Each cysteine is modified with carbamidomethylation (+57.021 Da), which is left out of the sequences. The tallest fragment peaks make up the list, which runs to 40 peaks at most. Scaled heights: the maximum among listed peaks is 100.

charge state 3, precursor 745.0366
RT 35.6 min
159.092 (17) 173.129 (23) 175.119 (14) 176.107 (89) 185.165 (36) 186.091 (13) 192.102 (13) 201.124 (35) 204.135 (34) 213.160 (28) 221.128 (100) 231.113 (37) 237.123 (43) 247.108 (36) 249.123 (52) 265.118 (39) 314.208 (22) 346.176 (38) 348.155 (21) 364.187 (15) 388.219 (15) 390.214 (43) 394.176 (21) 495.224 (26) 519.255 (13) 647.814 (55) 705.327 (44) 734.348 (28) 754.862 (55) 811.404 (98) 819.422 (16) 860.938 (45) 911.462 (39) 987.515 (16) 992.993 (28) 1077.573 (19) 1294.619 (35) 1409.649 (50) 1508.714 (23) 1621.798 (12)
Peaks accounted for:
m/z 204.14: y2+ +GK
m/z 390.21: y3+ +W
m/z 519.26: y4+ +E
m/z 734.35: y6+ +TN
m/z 1077.57: y9+ +SKK
m/z 1294.62: y11+ +GC
m/z 647.81: y11++
m/z 1409.65: y12+ +D
m/z 705.33: y12++
m/z 1508.71: y13+ +V
m/z 754.86: y13++
m/z 1621.80: y14+ +L
m/z 811.40: y14++
m/z 860.94: y15++ +V
m/z 911.46: y16++ +T
m/z 992.99: y17++ +Y
m/z 249.12: b2+ +FT
m/z 231.11: b2-H2O+
m/z 394.18: b3-H2O+
m/z 495.22: b4-H2O+
m/z 221.13: a2+
m/z 173.13: internal-TV-CO
m/z 185.17: internal-VL-CO
m/z 201.12: internal-TV
m/z 213.16: internal-VL
m/z 237.12: internal-TY-CO
m/z 247.11: internal-TY-H2O
m/z 265.12: internal-TY
m/z 314.21: internal-TVL
m/z 346.18: internal-YTV-H2O
m/z 364.19: internal-YTV
m/z 159.09: imm W
First choice: FTYTVLVDGCSKKTNEWGK (confidence 0.99)
Modified residues: only the fixed ones | Molecular formula: C100H153N25O31S | Calculated monoisotopic mass: 2232.0885 Da | Bond coverage: 12 of 18 | Protein match: Collagen alpha-2(I) chain (COL1A2, P08123) | Species: Homo sapiens

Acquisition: The sample analysed here came from Homo sapiens. Proteins were cut into peptides with trypsin. Fragmentation technique: HCD.